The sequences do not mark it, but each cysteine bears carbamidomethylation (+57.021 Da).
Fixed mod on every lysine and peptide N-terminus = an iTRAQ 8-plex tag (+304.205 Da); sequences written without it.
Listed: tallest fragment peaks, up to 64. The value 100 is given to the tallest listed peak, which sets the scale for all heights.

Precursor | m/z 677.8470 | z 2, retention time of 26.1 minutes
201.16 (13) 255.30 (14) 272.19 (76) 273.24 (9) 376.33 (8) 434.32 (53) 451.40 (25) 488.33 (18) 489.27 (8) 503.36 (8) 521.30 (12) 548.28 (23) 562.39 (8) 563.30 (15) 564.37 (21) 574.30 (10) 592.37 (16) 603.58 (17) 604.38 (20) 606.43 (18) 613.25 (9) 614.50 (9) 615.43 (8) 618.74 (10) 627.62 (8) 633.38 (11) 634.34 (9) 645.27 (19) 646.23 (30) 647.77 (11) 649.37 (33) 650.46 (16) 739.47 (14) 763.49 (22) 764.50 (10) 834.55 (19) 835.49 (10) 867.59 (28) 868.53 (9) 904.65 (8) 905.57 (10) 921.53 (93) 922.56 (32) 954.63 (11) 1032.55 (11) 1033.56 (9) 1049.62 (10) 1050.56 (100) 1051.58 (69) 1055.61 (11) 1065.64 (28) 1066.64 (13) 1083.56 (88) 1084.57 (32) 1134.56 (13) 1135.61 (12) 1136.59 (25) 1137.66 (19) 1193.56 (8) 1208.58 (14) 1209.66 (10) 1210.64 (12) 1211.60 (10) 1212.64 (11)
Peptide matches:
1. ESAFQSEPR 0.99
Mass error: -2.7 ppm; Explained intensity: 47%; Cleavages seen: 7 of 8; Residues the ladder does not order: P8-R9
Assigned peaks:
201.16 (13)[none] 255.30 (14)[none] 272.19 (76)[y2] 273.24 (9)[none] 376.33 (8)[none] 434.32 (53)[b1] 451.40 (25)[none] 488.33 (18)[y4] 489.27 (8)[none] 503.36 (8)[b2-H2O] 521.30 (12)[b2] 548.28 (23)[none] 562.39 (8)[none] 563.30 (15)[none] 564.37 (21)[a3] 574.30 (10)[b3-H2O] 592.37 (16)[b3] 603.58 (17)[none] 604.38 (20)[none] 606.43 (18)[none] 613.25 (9)[none] 614.50 (9)[none] 615.43 (8)[none] 618.74 (10)[none] 627.62 (8)[none] 633.38 (11)[none] 634.34 (9)[none] 645.27 (19)[none] 646.23 (30)[none] 647.77 (11)[none] 649.37 (33)[none] 650.46 (16)[none] 739.47 (14)[b4] 763.49 (22)[y6] 764.50 (10)[y6 isotope] 834.55 (19)[y7] 835.49 (10)[y7 isotope] 867.59 (28)[b5] 868.53 (9)[b5 isotope] 904.65 (8)[none] 905.57 (10)[none] 921.53 (93)[y8] 922.56 (32)[y8 isotope] 954.63 (11)[b6] 1032.55 (11)[none] 1033.56 (9)[none] 1049.62 (10)[none] 1050.56 (100)[none] 1051.58 (69)[none] 1055.61 (11)[a7] 1065.64 (28)[b7-H2O] 1066.64 (13)[b7-H2O isotope] 1083.56 (88)[b7] 1084.57 (32)[b7 isotope] 1134.56 (13)[none] 1135.61 (12)[none] 1136.59 (25)[none] 1137.66 (19)[none] 1193.56 (8)[none] 1208.58 (14)[none] 1209.66 (10)[none] 1210.64 (12)[none] 1211.60 (10)[none] 1212.64 (11)[none]

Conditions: The sample is from Rattus rattus. Experimental condition: material: INS-1E insulinoma cells; strain: INS-1E. The proteins underwent trypsin digestion. The measurements used LTQ Orbitrap Velos as the mass spectrometer and CID for fragmentation. Fragment masses are of low resolution, good to about 0.5 m/z.